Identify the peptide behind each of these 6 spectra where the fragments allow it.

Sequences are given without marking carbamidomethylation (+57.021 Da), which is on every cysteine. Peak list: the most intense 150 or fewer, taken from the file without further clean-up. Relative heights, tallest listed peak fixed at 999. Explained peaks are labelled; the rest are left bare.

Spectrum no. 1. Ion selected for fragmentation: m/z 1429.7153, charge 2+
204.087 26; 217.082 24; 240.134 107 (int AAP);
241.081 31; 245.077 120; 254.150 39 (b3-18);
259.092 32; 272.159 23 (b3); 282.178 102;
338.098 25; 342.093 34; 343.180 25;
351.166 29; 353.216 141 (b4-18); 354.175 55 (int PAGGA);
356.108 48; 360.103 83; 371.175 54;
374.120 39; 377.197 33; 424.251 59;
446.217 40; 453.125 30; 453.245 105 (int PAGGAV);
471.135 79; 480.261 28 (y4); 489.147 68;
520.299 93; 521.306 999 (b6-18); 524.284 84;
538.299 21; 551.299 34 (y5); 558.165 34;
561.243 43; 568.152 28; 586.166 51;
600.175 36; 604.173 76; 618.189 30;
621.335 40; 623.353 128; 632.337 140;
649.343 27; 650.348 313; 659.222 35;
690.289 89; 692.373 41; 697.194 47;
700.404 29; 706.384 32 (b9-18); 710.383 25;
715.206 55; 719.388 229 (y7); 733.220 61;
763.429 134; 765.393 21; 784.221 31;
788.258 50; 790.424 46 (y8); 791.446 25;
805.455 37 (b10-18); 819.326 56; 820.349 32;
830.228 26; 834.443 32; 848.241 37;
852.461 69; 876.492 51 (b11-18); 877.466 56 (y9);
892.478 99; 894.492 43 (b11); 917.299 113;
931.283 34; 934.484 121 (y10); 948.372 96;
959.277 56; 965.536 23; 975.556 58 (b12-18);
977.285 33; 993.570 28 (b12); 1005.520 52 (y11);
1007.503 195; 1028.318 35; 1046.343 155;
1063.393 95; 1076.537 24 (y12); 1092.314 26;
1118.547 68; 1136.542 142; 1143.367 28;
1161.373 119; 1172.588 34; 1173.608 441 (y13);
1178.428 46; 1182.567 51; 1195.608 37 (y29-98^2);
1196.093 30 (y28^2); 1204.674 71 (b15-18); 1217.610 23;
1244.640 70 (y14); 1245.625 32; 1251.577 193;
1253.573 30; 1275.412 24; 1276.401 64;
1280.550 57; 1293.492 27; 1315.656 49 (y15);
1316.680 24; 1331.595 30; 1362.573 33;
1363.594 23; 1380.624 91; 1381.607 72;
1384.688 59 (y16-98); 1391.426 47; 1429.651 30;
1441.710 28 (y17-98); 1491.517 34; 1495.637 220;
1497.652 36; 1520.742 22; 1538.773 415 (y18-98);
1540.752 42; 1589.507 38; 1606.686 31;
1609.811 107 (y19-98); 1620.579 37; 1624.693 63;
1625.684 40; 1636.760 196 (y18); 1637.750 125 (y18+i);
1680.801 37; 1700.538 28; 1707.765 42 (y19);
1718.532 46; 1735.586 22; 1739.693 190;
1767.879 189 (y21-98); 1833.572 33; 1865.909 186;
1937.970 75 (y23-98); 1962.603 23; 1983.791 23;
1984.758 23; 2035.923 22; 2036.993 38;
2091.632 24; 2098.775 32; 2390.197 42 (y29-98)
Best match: LASVPAGGAVAVSAAPGS(ph)AAPAAGSAPAAAEEK(+4) (0.99)

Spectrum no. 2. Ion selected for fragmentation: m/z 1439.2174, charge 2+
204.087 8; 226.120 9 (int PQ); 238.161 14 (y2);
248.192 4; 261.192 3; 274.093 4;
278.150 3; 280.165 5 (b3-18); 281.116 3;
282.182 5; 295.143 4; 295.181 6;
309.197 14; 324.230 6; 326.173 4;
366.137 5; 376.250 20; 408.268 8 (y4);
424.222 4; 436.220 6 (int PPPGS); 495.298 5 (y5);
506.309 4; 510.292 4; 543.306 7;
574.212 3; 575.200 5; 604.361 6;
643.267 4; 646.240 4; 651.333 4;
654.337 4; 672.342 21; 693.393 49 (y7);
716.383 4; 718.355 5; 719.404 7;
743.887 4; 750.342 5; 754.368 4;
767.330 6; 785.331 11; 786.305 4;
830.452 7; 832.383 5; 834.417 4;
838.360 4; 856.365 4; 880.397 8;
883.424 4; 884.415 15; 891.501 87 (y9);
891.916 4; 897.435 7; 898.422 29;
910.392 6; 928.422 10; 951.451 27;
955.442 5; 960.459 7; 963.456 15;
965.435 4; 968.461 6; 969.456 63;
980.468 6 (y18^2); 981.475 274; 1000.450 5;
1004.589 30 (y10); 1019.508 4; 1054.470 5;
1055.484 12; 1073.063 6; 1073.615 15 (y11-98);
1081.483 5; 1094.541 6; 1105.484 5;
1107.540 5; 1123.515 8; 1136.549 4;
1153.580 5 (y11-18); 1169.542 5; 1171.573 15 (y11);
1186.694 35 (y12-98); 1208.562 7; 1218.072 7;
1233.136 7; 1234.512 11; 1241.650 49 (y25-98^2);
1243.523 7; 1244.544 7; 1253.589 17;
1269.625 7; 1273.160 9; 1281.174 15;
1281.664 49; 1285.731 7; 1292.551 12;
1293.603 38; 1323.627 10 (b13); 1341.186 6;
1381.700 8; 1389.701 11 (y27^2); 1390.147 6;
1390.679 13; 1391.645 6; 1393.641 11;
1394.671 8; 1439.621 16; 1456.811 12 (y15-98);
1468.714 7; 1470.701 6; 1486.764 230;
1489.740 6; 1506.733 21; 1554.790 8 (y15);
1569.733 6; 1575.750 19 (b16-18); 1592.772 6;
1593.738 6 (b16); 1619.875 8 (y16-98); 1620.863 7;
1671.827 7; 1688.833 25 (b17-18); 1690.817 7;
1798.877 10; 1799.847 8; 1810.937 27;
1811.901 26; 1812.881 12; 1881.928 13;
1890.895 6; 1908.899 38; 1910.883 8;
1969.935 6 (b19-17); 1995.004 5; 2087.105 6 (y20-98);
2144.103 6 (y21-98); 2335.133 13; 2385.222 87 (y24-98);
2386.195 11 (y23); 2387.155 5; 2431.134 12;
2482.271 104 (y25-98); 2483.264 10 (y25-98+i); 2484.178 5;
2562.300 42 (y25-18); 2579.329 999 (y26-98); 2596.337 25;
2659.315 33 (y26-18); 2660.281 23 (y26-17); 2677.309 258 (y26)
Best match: VTPPPGSGPQNQYGNVLS(ph)LPTPTSGLGR(+6) (0.90)

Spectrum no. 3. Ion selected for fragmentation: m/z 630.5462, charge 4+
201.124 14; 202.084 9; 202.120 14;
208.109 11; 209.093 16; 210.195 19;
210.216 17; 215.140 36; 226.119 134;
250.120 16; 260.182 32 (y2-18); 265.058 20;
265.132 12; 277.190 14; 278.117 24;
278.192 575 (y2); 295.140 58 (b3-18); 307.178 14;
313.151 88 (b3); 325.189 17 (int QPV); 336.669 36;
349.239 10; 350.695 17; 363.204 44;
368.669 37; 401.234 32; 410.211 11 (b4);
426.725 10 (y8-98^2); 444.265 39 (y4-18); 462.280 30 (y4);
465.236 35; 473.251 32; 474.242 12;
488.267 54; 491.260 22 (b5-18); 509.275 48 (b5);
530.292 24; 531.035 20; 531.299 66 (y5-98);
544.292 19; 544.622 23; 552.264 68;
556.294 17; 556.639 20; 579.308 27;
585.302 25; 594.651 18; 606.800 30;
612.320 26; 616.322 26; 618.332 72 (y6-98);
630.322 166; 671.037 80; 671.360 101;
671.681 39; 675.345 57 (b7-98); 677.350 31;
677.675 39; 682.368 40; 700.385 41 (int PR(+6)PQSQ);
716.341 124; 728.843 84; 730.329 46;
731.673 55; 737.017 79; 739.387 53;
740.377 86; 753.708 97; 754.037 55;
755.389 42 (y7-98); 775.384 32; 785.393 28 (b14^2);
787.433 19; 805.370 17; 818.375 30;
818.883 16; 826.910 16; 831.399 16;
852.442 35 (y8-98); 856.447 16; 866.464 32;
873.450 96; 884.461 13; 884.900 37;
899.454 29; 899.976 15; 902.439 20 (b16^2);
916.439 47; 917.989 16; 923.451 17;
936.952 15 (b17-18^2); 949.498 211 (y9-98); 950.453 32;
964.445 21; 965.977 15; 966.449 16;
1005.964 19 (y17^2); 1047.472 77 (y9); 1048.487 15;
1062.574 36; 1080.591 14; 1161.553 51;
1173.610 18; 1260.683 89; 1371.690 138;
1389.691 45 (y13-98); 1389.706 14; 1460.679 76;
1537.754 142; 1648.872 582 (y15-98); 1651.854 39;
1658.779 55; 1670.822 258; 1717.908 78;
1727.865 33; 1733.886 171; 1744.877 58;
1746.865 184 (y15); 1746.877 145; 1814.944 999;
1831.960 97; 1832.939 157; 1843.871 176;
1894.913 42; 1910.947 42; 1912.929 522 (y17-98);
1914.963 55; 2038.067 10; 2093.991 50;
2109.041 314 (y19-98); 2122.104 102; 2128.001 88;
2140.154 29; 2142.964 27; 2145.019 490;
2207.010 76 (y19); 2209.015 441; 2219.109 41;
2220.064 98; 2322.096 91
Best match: SPQPVPS(ph)PR(+6)PQSQPPHSS(ph)PSPR(+6) (0.65); alternatively SPQPVPS(ph)PR(+6)PQSQPPHSSPS(ph)PR(+6) (0.20)

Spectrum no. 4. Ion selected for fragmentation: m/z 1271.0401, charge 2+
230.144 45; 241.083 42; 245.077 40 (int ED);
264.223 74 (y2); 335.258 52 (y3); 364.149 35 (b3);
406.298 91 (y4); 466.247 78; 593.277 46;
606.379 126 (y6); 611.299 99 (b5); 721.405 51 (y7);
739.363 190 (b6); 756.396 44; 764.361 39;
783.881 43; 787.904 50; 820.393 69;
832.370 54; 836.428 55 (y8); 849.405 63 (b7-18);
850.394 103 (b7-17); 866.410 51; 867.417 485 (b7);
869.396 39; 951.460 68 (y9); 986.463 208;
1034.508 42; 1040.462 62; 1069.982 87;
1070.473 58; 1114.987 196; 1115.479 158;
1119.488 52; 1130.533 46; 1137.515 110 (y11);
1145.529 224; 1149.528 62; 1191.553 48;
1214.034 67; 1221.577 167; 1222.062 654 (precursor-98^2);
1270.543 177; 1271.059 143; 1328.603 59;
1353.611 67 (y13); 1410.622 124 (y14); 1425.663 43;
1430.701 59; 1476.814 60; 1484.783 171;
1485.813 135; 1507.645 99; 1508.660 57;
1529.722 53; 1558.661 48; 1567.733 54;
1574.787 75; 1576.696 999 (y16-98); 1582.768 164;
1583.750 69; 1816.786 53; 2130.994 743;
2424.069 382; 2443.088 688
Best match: FTDK(+4)DQQPS(ph)GSEGEDDDAEAALK(+4) (0.98)

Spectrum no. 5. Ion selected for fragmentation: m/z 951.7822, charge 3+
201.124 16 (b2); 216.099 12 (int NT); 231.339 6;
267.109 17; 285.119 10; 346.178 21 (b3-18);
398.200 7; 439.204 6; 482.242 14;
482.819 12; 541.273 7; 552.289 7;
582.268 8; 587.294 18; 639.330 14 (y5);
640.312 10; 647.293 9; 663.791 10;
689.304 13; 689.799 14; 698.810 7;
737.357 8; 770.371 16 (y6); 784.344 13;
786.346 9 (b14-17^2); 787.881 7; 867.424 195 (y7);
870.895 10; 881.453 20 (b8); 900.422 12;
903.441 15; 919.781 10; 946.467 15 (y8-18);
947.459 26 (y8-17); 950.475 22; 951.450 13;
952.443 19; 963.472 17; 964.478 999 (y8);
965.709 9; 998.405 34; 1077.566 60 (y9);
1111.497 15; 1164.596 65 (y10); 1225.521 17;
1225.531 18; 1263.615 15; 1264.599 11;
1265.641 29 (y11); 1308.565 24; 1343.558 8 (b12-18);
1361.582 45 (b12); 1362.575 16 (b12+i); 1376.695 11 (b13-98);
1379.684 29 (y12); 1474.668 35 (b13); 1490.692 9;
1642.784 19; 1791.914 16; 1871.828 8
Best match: LSYPPHSVS(ph)PTDINTSLPPMSSFHR(+6) (0.95)

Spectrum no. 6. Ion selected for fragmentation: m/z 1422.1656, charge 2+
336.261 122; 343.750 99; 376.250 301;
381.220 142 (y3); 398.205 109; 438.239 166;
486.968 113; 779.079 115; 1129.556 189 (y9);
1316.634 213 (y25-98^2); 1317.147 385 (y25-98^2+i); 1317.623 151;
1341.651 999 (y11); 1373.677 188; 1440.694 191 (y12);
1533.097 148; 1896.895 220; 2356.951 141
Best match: LPPLNSDIGGSS(ph)ANVPDLMDEFIAER(+6) (0.20); alternatively LPPLNSDIGGS(ph)SANVPDLMDEFIAER(+6) (0.20); alternatively LPPLNS(ph)DIGGSSANVPDLMDEFIAER(+6) (0.15)

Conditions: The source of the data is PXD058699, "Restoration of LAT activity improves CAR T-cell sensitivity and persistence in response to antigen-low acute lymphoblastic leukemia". The sample derives from Homo sapiens. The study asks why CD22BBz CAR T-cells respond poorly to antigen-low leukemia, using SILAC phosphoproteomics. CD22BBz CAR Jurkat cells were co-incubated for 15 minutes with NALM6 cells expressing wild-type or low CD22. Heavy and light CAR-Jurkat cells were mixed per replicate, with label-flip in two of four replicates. The digestion used trypsin. The mass spectrometer was Q Exactive HF-X. Where isotope peaks gave a fragment's charge, it was converted to its singly charged m/z.